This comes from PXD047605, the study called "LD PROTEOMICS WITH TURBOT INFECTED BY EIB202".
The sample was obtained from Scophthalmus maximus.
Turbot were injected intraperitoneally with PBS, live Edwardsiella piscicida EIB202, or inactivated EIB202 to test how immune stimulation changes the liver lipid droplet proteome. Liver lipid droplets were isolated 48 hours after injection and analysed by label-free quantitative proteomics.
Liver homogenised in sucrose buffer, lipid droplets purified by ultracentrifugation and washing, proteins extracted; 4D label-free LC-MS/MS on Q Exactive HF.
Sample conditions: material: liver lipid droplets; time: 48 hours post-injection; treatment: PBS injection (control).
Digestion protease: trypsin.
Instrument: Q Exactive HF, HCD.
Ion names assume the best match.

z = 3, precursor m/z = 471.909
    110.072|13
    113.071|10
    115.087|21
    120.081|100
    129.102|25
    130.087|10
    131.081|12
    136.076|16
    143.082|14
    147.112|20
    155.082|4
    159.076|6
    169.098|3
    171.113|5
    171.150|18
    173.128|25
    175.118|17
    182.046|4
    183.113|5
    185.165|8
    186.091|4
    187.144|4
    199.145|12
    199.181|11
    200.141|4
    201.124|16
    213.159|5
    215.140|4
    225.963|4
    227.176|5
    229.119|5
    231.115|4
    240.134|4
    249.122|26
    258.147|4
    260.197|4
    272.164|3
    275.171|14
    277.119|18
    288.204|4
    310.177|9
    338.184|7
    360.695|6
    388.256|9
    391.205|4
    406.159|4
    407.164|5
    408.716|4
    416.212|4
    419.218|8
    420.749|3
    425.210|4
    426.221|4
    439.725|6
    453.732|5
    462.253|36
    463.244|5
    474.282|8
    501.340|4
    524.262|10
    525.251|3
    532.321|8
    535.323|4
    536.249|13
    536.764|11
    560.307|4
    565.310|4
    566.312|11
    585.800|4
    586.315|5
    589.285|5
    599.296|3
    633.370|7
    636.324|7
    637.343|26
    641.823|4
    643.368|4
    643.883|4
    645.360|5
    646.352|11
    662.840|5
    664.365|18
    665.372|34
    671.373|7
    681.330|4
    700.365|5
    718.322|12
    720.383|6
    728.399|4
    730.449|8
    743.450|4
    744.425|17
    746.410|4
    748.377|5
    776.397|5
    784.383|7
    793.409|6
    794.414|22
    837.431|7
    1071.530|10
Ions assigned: 147.11 -> y1; 310.18 -> y2; 586.32 -> y4; 700.37 -> y5; 837.43 -> y6; 419.22 -> y6^2; 1071.53 -> y8; 585.80 -> y9^2; 636.32 -> y10^2; 143.08 -> b2; 129.10 -> y1-H2O; 130.09 -> y1-NH3; 662.84 -> y11-H2O^2; 115.09 -> a2; 110.07 -> H immonium; 120.08 -> F immonium; 136.08 -> Y immonium
Rank 1: AATVSFHNIYYK (confidence 0.95)
Modified residues: none
Chemical formula: C67H96N16O18
Monoisotopic mass: 1412.7089 Da
Bond coverage: 8 of 11
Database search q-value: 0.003
Residues whose order the peaks leave open: S5-F6, I9-Y10